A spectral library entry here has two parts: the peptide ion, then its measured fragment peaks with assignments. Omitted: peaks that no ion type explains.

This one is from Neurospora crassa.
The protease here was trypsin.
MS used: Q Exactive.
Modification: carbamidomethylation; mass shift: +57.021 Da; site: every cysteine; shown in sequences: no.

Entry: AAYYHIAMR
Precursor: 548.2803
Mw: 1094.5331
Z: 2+
#ProductMz | Abundance | label
104.05 | 165 | imm(M)
110.07 | 315 | imm(H)
112.09 | 47 | imm(R-NH3)
115.09 | 86 | a2
136.08 | 1000 | imm(Y)
143.08 | 62 | b2
157.11 | 36 | y1-H2O
158.09 | 39 | y1-NH3
175.12 | 240 | y1
306.14 | 50 | b3
314.17 | 120 | y5²⁺
377.20 | 117 | y3
490.28 | 184 | y4
627.34 | 222 | y5
790.41 | 140 | y6
953.47 | 44 | y7
Confidence: 90%

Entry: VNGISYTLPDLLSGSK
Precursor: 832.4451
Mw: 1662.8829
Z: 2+
#ProductMz | Abundance | label
129.10 | 350 | y1-H2O
130.09 | 131 | y1-NH3
136.08 | 418 | imm(Y)
143.12 | 128 | internal GI-CO
147.11 | 174 | y1
171.11 | 83 | internal GI
172.07 | 245 | internal NG
173.13 | 140 | internal IS-CO
183.11 | 69 | internal IS-H2O
186.12 | 71 | a2
187.15 | 236 | internal TL-CO
197.09 | 82 | b2-NH3
197.13 | 74 | internal TL-H2O
201.12 | 207 | internal IS
213.09 | 193 | internal PD
214.12 | 472 | b2
215.14 | 200 | internal TL
229.12 | 70 | internal DL
240.13 | 124 | internal GIS-H2O
253.13 | 163 | b3-H2O
254.12 | 67 | b3-NH3
258.15 | 77 | internal GIS
271.14 | 1000 | b3
285.16 | 175 | internal NGI
291.17 | 126 | y3
326.17 | 300 | internal LPD
334.14 | 140 | internal SYT-H2O
352.15 | 89 | internal SYT
378.20 | 384 | y4
439.26 | 140 | internal LPDL
491.28 | 199 | y5
526.29 | 86 | internal PDLLS
604.37 | 271 | y6
798.44 | 123 | y8-H2O
816.45 | 976 | y8
929.53 | 203 | y9
1030.58 | 217 | y10
1193.64 | 104 | y11
1280.68 | 241 | y12
Confidence: 99%

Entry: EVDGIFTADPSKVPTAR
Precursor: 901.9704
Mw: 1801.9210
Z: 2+
#ProductMz | Abundance | label
102.06 | 28 | a1
120.08 | 81 | imm(F)
175.12 | 113 | y1
201.12 | 105 | a2
211.11 | 112 | b2-H2O
216.13 | 20 | internal SK
221.13 | 17 | internal FT-CO
229.12 | 21 | b2
249.12 | 24 | internal FT
286.14 | 61 | internal DGI
300.12 | 22 | internal DPS
313.19 | 67 | internal PSK
326.14 | 96 | b3-H2O
383.16 | 113 | b4-H2O
401.17 | 92 | b4
427.23 | 25 | y4-NH3
428.26 | 58 | y8²⁺
435.19 | 16 | internal FTAD
444.26 | 296 | y4
485.77 | 16 | y9²⁺
486.26 | 97 | a5
496.24 | 27 | b5-H2O
514.25 | 27 | b5
521.29 | 20 | y10²⁺
543.32 | 70 | y5
571.81 | 18 | y11²⁺
636.35 | 14 | y12-H2O²⁺
643.30 | 14 | b6-H2O
645.34 | 46 | y12²⁺
730.39 | 14 | y14²⁺
758.45 | 21 | y7
855.51 | 1000 | y8
970.54 | 79 | y9
1041.58 | 98 | y10
1142.63 | 124 | y11
1289.69 | 185 | y12
Confidence: 99%

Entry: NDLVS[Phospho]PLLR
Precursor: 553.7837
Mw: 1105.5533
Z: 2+
#ProductMz | Abundance | label
112.09 | 200 | imm(R-NH3)
158.09 | 185 | y1-NH3
175.12 | 883 | y1
202.08 | 357 | a2
212.07 | 67 | b2-H2O
213.05 | 103 | b2-NH3
230.08 | 769 | b2
271.18 | 47 | y2-NH3
288.20 | 162 | y2
325.15 | 56 | b3-H2O
326.14 | 68 | b3-NH3
333.72 | 48 | y6-H3PO4²⁺
343.16 | 426 | b3
401.29 | 67 | y3
498.34 | 714 | y4
567.36 | 821 | y5-H3PO4
647.32 | 56 | y5-H2O
666.43 | 1000 | y6-H3PO4
779.51 | 323 | y7-H3PO4
Confidence: 99%

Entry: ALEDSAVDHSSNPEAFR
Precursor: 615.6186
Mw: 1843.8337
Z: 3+
#ProductMz | Abundance | label
102.06 | 53 | imm(E)
110.07 | 292 | imm(H)
112.09 | 29 | imm(R-NH3)
120.08 | 104 | imm(F)
143.12 | 112 | internal AV-CO
157.13 | 1000 | a2
159.08 | 28 | internal SA
171.11 | 79 | internal AV
175.12 | 241 | y1
185.13 | 287 | b2
225.10 | 53 | internal HS
227.07 | 30 | internal ED-H2O
245.08 | 29 | internal ED
253.09 | 89 | internal DH
256.09 | 99 | internal DSA-H2O
274.10 | 50 | internal DSA
310.16 | 53 | y5²⁺
393.23 | 125 | y3
513.74 | 55 | y9-H2O²⁺
522.75 | 78 | y9²⁺
580.26 | 30 | y10²⁺
619.32 | 258 | y5
733.37 | 62 | y6
766.34 | 68 | y14²⁺
820.40 | 216 | y7
821.85 | 58 | y15-H2O²⁺
907.43 | 365 | y8
1044.49 | 136 | y9
1159.51 | 170 | y10
1258.57 | 31 | y11
Confidence: 99%

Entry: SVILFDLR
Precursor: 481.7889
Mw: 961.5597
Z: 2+
#ProductMz | Abundance | label
120.08 | 165 | imm(F)
158.09 | 71 | y1-NH3
159.11 | 898 | a2
175.12 | 291 | y1
185.16 | 19 | internal VI-CO
187.11 | 319 | b2
199.18 | 201 | internal IL-CO
201.12 | 91 | internal DL-CO
213.16 | 17 | internal VI
227.18 | 92 | internal IL
229.12 | 40 | internal DL
271.18 | 92 | y2-NH3
288.20 | 1000 | y2
300.19 | 62 | b3
376.19 | 63 | internal LFD
386.20 | 38 | y3-NH3
403.23 | 46 | y3
550.30 | 208 | y4
663.38 | 316 | y5
776.47 | 305 | y6
Confidence: 99%